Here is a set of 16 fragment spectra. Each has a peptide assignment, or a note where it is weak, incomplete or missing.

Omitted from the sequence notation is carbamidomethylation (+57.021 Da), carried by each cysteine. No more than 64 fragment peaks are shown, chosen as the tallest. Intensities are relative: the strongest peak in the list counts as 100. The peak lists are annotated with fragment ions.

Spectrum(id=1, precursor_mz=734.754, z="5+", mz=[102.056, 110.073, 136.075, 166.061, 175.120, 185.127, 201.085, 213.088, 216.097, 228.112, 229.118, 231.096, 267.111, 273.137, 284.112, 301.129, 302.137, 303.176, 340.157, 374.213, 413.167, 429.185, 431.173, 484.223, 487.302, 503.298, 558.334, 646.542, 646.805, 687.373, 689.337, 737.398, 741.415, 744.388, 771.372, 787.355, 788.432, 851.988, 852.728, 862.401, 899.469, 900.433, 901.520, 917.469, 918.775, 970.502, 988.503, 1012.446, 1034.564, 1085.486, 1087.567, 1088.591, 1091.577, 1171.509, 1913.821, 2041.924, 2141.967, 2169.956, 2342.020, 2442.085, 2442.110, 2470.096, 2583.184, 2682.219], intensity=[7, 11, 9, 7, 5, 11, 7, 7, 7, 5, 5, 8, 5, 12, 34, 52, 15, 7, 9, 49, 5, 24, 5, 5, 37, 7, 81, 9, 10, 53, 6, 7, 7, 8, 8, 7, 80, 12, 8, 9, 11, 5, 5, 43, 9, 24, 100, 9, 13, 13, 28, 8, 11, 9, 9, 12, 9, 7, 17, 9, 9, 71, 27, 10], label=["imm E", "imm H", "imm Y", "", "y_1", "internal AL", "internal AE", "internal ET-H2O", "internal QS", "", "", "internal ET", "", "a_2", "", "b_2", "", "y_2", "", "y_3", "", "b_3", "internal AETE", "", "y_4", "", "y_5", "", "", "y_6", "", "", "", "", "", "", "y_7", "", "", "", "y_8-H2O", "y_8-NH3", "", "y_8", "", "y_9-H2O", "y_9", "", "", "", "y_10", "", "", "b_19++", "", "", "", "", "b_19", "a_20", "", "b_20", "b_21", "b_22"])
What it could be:
- YHQAFADRDQSEQQRHESQQLVAETEALAQR: probable, 90%
Bond coverage: 14 of 30
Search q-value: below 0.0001

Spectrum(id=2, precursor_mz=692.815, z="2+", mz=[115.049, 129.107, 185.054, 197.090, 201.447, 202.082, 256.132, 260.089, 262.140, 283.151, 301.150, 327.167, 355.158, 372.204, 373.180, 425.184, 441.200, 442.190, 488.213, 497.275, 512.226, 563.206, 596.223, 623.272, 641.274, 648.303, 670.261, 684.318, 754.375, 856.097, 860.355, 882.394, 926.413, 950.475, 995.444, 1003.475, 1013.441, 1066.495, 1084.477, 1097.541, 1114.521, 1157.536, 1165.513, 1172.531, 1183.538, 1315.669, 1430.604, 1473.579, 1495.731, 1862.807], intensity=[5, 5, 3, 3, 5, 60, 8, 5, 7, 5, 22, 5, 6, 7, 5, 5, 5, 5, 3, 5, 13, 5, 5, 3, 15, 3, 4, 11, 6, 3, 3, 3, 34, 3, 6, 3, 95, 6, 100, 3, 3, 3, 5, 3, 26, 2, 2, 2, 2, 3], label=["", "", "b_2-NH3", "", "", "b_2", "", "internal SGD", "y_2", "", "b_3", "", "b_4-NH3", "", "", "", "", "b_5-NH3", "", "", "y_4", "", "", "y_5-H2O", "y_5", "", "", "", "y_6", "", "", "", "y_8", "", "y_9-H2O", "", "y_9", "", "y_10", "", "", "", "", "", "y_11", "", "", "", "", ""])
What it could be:
- SNVASGDIESYDK: secure, 99%
Bond coverage: 8 of 12
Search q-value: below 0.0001

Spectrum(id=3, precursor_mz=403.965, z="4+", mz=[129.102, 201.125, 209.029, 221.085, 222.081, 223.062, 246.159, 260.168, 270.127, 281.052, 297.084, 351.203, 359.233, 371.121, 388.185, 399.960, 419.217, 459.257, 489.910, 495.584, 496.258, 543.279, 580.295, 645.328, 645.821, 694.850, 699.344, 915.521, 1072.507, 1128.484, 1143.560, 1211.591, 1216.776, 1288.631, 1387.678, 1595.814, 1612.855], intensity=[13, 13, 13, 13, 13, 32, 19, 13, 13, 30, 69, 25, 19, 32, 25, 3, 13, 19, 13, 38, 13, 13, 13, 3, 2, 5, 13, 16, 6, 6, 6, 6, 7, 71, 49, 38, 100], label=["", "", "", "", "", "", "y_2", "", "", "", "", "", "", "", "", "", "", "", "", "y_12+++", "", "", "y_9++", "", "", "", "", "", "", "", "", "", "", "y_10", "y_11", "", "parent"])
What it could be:
- KPVEAFRECHLAR: probable, 90%
Bond coverage: 5 of 12
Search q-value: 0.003

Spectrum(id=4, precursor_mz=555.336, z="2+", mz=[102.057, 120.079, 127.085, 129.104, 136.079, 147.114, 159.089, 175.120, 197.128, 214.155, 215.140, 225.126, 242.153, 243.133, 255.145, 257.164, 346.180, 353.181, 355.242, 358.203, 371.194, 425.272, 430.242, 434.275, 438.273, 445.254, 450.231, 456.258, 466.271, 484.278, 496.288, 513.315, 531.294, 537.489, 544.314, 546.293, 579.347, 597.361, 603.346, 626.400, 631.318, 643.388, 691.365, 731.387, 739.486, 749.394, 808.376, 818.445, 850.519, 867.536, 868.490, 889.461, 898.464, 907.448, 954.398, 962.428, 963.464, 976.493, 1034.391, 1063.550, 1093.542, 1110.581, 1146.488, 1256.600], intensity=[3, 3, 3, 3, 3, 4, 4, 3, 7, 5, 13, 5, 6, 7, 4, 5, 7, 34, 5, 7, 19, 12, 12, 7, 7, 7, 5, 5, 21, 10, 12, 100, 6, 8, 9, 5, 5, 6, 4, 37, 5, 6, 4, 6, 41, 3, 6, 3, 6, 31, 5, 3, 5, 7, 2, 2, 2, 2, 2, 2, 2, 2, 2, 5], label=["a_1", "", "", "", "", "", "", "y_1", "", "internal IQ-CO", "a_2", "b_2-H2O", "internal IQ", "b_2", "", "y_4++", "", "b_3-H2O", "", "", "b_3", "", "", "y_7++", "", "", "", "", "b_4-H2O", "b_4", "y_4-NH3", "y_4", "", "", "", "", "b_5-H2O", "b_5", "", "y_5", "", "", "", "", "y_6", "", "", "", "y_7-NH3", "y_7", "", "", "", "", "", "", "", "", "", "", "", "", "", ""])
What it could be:
- EIQIIPLQR: secure, 99%
Bond coverage: 5 of 8
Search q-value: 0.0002

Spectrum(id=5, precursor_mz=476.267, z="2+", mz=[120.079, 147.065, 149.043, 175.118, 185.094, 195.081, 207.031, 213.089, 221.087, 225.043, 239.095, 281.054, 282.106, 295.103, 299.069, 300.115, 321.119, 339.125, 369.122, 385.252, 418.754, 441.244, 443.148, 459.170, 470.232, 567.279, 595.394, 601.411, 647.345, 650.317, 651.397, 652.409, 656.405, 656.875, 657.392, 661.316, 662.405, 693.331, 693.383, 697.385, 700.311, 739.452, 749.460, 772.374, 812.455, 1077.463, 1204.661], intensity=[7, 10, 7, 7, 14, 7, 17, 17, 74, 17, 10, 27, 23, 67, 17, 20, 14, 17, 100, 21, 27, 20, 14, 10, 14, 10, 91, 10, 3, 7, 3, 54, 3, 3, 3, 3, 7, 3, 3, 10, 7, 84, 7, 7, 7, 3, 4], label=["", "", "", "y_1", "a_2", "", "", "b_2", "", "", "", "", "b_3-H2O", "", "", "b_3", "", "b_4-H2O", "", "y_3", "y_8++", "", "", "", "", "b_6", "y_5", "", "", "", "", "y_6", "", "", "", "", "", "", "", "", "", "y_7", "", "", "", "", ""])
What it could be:
- DPSGPLPLR: secure, 99%
Bond coverage: 6 of 8
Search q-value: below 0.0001

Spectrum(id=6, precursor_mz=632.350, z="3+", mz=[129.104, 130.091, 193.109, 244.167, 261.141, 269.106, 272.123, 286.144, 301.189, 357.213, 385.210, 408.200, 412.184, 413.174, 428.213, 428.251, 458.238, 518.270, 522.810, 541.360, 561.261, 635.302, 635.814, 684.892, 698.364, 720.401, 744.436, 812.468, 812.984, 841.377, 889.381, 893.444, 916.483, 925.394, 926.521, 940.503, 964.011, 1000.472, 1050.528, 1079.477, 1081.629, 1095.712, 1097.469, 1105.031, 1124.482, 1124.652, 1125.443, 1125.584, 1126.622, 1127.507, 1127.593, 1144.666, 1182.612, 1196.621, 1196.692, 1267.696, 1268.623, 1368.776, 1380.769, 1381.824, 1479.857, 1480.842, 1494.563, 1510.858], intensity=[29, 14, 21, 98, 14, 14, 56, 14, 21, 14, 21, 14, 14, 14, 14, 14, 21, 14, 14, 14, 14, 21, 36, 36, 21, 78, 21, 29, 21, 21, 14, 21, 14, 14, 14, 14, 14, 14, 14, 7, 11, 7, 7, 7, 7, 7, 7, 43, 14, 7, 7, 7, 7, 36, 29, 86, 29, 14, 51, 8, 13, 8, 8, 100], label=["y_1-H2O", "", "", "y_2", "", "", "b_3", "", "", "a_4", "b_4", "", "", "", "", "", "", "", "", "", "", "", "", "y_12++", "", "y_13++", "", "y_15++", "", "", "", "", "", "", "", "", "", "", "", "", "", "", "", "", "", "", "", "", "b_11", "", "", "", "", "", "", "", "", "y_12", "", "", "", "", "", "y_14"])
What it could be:
- GDVLAAWSGIRPLVTDPK: probable, 90%
Bond coverage: 6 of 17
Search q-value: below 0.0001

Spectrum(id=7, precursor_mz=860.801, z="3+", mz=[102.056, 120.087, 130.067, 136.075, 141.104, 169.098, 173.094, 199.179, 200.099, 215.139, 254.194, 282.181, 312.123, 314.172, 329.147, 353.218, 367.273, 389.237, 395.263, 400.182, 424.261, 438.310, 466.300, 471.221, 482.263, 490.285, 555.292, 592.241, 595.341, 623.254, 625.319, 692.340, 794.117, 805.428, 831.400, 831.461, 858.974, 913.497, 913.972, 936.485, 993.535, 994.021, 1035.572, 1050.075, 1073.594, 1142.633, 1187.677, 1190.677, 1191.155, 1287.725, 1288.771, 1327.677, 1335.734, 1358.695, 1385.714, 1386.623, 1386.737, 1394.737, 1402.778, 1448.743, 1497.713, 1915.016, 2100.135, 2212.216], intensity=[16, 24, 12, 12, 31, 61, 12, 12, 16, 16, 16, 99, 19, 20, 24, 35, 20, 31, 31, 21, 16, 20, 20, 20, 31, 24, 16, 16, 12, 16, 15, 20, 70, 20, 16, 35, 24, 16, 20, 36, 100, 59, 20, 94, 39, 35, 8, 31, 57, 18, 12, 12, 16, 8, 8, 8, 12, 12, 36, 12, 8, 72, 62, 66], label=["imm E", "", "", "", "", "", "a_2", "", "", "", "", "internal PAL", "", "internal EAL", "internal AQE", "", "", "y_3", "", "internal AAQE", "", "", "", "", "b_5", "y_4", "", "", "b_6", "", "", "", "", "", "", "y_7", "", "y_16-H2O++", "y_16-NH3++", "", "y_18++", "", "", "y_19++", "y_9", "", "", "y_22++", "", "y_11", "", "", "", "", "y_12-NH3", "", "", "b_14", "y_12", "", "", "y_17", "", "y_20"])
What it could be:
- AEPALLAAQEALDTLNKNNLTELK: secure, 99%
Bond coverage: 12 of 23
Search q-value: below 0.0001

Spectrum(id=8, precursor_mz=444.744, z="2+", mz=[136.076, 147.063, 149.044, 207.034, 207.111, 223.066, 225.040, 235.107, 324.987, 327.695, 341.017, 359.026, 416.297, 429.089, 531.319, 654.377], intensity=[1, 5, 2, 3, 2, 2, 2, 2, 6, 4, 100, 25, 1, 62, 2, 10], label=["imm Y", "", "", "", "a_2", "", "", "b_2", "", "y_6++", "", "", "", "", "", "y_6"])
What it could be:
- YAPLPEAK: uncertain, 60%

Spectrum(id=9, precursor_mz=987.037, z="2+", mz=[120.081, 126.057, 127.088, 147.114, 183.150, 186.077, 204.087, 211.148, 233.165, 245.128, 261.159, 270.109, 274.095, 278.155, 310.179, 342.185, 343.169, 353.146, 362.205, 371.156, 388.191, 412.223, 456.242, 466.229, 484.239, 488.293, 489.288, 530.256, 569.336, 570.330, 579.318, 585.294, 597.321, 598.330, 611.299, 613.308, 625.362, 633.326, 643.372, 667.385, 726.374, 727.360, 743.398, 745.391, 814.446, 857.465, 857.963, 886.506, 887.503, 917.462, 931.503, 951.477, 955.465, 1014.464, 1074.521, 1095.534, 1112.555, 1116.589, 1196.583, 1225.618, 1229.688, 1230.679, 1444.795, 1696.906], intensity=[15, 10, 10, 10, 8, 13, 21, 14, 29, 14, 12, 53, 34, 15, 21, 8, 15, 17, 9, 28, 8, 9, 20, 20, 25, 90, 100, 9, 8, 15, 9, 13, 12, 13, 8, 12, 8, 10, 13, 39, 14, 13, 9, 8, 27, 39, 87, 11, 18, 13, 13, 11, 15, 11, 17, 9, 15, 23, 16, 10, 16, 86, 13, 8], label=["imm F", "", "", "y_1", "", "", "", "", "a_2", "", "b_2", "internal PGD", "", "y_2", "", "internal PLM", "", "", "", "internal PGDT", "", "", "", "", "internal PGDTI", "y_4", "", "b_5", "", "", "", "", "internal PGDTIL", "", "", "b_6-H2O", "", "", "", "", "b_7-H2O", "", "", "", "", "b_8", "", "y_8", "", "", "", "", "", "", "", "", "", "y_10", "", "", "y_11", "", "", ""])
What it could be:
- IFPGDTILETGEVIPLMK: probable, 90%
Bond coverage: 8 of 17
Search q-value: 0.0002

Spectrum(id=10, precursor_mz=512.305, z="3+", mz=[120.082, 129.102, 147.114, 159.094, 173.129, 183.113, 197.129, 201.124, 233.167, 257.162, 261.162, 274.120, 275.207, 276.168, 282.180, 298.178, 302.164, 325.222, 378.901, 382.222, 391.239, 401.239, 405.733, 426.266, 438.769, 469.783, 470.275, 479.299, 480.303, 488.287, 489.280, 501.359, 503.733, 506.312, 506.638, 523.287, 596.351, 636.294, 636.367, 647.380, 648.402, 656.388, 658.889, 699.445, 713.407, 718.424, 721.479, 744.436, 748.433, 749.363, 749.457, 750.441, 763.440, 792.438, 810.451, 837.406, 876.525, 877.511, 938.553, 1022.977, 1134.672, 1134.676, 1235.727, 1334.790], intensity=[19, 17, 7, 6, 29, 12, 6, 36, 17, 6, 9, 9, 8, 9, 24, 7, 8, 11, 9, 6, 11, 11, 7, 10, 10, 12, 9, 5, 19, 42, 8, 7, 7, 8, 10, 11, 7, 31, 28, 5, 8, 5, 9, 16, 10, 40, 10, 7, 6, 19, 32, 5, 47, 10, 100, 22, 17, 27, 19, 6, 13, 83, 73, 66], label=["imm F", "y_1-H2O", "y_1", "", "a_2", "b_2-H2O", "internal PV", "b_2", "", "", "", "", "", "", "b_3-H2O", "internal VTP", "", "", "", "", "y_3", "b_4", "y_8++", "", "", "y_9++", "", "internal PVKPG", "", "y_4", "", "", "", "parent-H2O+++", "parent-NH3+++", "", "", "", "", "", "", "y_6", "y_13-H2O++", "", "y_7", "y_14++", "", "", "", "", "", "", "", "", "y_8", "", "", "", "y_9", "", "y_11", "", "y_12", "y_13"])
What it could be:
- VTVTPVKPGPAPPFK: secure, 99%
Bond coverage: 11 of 14
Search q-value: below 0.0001

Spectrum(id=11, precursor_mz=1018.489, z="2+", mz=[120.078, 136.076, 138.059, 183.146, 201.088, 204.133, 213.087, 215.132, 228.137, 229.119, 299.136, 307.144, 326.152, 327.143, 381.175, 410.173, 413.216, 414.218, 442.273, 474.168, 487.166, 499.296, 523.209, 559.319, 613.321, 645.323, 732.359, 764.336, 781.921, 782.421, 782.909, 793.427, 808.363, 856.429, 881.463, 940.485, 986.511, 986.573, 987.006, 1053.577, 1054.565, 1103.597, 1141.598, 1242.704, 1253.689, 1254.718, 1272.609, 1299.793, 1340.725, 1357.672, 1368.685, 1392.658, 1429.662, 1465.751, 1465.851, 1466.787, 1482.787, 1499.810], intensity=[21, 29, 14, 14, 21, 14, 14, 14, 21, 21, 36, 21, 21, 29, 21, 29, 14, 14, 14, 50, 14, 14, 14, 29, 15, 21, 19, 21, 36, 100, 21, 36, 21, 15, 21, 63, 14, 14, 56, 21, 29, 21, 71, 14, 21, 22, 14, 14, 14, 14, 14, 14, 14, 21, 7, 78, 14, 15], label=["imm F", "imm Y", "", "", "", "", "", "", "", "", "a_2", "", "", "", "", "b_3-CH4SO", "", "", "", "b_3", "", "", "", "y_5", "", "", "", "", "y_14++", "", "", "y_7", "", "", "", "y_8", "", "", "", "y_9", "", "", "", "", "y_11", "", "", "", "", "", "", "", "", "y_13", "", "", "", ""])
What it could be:
- YYM(+15.99)PPDLSLFSFVTSPR: probable, 90%
Bond coverage: 7 of 16
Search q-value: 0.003

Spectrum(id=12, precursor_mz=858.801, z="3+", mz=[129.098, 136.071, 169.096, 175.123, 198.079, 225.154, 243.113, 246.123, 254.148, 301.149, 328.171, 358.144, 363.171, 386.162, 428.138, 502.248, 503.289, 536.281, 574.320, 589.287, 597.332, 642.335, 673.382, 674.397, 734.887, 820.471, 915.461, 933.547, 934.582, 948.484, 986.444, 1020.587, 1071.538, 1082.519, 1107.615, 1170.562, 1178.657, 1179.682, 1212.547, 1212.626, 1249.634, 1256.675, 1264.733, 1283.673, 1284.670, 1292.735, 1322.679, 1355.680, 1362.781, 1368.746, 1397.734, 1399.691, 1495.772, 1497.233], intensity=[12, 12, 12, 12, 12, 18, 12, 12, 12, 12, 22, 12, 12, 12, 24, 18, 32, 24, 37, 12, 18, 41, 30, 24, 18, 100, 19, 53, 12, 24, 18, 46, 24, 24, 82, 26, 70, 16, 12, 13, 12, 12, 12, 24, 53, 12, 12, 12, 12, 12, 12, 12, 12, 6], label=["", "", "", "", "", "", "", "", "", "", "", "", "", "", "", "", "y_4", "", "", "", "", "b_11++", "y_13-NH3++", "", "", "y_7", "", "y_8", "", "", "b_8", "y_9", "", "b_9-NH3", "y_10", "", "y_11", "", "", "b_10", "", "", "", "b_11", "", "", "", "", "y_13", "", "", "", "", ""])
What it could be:
- LTEDERNQLLAIASSLFVASQLR: probable, 90%
Bond coverage: 9 of 22
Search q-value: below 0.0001

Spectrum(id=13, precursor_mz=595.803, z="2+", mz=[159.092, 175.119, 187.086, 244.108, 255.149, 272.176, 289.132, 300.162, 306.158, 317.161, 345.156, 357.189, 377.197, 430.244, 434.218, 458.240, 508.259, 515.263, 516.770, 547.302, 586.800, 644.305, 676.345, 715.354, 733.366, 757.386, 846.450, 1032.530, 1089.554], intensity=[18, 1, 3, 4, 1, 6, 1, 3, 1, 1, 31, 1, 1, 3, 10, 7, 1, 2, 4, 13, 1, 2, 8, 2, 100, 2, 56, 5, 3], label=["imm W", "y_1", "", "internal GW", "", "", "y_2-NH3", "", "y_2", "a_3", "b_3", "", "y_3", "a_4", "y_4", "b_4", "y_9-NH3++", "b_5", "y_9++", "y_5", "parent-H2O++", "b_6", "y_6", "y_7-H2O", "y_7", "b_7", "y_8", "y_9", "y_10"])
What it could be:
- TGWIGELGAMR: secure, 99%
Bond coverage: 10 of 10
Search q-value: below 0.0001

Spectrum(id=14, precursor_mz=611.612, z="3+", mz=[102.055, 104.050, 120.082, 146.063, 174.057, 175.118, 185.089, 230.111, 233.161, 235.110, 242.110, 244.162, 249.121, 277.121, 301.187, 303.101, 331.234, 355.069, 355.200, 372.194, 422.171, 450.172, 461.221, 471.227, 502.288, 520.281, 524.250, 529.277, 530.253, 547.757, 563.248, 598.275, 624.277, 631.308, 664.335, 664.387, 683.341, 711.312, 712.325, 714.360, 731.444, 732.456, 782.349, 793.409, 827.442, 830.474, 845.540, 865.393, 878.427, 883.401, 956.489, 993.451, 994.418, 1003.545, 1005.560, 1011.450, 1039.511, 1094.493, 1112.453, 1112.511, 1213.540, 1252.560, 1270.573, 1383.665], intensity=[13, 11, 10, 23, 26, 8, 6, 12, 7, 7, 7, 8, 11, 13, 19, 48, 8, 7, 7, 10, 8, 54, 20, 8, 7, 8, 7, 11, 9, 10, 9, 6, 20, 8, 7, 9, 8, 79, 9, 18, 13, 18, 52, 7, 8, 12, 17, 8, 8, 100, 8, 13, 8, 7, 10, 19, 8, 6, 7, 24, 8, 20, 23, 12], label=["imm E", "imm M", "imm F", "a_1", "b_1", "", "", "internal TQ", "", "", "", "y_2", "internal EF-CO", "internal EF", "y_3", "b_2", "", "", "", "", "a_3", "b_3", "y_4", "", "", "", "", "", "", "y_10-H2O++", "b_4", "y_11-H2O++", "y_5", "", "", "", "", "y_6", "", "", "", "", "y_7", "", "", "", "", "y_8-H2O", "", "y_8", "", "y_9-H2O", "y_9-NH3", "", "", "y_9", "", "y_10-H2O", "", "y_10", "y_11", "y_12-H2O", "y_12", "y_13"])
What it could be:
- (+42.01)-MEFLGTTQTASYCGPK: secure, 99%
Bond coverage: 14 of 15
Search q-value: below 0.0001

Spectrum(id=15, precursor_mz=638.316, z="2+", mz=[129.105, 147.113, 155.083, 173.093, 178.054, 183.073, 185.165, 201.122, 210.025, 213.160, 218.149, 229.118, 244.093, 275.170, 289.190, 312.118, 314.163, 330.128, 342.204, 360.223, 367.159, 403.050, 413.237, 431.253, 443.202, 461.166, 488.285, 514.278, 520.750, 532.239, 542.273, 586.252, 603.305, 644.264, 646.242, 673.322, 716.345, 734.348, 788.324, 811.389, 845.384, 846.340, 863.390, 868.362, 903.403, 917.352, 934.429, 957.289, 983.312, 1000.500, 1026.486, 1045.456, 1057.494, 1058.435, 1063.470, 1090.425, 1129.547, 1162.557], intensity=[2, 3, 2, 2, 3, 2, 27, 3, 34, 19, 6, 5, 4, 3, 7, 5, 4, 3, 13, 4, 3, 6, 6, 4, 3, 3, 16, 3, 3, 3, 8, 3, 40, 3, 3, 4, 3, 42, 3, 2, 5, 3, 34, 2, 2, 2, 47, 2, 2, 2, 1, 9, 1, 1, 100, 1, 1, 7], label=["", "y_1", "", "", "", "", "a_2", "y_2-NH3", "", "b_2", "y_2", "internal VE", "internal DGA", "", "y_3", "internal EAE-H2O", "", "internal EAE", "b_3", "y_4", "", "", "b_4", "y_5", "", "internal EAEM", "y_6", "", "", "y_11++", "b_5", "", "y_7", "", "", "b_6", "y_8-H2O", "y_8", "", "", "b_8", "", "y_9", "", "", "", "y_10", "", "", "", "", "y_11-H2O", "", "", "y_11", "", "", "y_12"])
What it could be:
- LVEAEMDGAAAAK: secure, 99%
Bond coverage: 12 of 12
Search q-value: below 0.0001

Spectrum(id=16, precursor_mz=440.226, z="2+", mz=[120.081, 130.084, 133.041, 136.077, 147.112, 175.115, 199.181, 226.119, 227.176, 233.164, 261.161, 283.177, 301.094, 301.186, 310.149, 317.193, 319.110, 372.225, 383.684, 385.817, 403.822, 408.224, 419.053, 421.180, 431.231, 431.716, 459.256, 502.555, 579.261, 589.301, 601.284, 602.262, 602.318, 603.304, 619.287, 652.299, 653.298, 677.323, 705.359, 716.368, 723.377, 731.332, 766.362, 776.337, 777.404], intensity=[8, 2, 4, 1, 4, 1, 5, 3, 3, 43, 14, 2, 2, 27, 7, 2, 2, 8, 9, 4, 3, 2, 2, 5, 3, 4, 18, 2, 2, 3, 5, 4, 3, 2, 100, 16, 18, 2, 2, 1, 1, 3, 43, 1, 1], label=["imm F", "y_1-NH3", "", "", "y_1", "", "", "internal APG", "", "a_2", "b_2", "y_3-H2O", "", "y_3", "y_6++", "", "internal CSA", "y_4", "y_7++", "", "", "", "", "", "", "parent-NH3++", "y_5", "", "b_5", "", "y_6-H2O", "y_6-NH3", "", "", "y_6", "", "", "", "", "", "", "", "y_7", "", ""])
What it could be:
- LFCSAPGK: probable, 90%
Bond coverage: 6 of 7
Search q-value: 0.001

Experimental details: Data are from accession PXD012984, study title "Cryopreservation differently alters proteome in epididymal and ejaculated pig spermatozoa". Sample source (organism): Sus scrofa domesticus. Sperm pellets extracted in urea/thiourea/CHAPS buffer, cleaned by 1D SDS-PAGE, in-gel trypsin digestion; nanoLC C18 180 min gradient on TripleTOF 5600, data-dependent acquisition for the spectral library and SWATH for quantification. Sample details: material: spermatozoa. Protease: trypsin. Spectra were acquired on TripleTOF 5600.